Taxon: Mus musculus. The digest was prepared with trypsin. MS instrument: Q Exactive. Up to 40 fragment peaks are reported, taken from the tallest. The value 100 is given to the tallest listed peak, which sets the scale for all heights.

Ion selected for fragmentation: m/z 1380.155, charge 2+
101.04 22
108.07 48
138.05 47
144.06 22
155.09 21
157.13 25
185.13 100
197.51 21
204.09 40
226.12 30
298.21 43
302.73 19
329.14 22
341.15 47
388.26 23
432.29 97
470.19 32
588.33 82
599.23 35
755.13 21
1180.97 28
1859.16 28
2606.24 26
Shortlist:
1. ALLTPQDEEC(cam)ADGDTEVDVIAEQLK, low
Labelled peaks: a2 = 157.13, b2 = 185.13, b3 = 298.21, int AEQ = 329.14, int PQD = 341.15, y3 = 388.26, int PQDE = 470.19, y5 = 588.33, int PQDEE = 599.23